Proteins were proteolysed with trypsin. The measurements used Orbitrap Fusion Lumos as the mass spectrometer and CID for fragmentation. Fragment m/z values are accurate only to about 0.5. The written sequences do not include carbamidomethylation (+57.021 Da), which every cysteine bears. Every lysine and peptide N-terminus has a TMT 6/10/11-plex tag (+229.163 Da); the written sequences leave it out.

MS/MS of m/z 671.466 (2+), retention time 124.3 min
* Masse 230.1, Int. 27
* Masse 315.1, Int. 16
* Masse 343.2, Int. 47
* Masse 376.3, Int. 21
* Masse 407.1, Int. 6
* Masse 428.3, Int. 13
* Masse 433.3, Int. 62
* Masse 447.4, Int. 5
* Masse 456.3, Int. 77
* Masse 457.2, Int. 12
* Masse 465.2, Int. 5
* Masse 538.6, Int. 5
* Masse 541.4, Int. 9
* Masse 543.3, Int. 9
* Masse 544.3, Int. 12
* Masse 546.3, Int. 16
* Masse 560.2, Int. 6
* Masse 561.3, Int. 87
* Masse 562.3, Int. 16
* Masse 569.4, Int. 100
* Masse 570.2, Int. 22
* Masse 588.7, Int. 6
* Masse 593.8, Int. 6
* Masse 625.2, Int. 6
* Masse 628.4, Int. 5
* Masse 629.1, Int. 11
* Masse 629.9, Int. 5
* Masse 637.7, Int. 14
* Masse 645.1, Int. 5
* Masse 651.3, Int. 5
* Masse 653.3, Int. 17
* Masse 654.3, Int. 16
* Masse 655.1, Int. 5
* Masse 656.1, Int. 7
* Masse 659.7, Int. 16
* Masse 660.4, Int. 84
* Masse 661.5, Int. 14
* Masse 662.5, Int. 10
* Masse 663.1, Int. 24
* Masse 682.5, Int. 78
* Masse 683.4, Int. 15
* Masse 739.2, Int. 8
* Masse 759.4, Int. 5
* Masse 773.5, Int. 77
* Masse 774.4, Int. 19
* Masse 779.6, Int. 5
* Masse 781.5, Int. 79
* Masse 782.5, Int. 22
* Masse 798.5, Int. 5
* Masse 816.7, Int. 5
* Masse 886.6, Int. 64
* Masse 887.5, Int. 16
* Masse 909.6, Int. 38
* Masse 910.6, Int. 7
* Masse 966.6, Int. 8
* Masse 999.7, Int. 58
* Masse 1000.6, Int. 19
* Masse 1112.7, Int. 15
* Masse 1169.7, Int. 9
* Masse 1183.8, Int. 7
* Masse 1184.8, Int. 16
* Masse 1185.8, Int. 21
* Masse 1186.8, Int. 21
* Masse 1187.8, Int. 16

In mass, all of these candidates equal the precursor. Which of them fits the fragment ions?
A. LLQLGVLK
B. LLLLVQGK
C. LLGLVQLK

LLLLVQGK, candidate B. Series b and y, matched ions: 8 for A, 14 for B and 6 for C.

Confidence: 99%
Assigned peaks: 315.1 = a1 | 343.2 = b1 | 376.3 = y1 | 428.3 = a2 | 433.3 = y2 | 456.3 = b2 | 457.2 = b2 isotope | 541.4 = a3 | 543.3 = y3-H2O | 544.3 = y3-NH3 | 561.3 = y3 | 562.3 = y3 isotope | 569.4 = b3 | 570.2 = b3 isotope | 660.4 = y4 | 661.5 = y4 isotope | 682.5 = b4 | 683.4 = b4 isotope | 773.5 = y5 | 774.4 = y5 isotope | 781.5 = b5 | 782.5 = b5 isotope | 886.6 = y6 | 887.5 = y6 isotope | 909.6 = b6 | 910.6 = b6 isotope | 966.6 = b7 | 999.7 = y7 | 1000.6 = y7 isotope